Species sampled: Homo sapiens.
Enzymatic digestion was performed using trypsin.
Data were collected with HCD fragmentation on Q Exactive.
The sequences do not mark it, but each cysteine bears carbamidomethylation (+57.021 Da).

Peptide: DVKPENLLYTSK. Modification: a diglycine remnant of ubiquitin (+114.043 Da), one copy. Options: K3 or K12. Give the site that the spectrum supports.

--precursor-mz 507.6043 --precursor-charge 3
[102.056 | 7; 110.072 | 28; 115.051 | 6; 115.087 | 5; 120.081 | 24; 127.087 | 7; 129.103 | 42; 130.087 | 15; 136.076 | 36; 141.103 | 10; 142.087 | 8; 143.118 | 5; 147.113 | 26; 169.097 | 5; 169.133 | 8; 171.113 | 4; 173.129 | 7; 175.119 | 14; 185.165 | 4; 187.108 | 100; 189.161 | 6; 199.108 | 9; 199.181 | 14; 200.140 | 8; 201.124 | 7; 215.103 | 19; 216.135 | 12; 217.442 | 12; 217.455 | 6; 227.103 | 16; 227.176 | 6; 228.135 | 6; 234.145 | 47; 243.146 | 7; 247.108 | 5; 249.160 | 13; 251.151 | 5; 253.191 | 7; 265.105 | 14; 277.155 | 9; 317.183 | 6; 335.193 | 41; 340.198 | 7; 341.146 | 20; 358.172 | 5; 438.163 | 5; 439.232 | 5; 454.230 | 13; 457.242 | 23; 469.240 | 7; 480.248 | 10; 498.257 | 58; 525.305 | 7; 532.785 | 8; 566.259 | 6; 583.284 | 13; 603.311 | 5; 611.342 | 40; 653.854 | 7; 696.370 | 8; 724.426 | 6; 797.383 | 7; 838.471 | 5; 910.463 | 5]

K3 is the site: DVK(+114.04)PENLLYTSK. There is a fit between y2+ at 234.145, y3+ at 335.193 and y4+ at 498.257 and K3, and none between y2+ at 234.145, y3+ at 335.193 and y4+ at 498.257 and K12.

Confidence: almost certain
Fragment assignments: 102.06 (immonium E); 129.10 (y1-H2O+); 130.09 (y1-NH3+); 136.08 (immonium Y); 147.11 (y1+); 187.11 (a2+); 199.11 (PE-CO internal); 199.18 (LL-CO internal); 200.14 (NL-CO internal); 215.10 (b2+); 216.14 (y2-H2O+); 227.10 (PE internal); 227.18 (LL internal); 228.14 (NL internal); 234.15 (y2+); 249.16 (LY-CO internal); 277.16 (LY internal); 317.18 (y3-H2O+); 335.19 (y3+); 340.20 (K(+114.04)P internal); 341.15 (PEN internal); 439.23 (b3-H2O+); 454.23 (PENL internal); 457.24 (b3+); 469.24 (K(+114.04)PE internal); 480.25 (y4-H2O+); 498.26 (y4+); 532.79 (y9++); 583.28 (K(+114.04)PEN internal); 611.34 (y5+); 653.85 (y10++); 724.43 (y6+); 797.38 (b6+); 838.47 (y7+); 910.46 (b7+)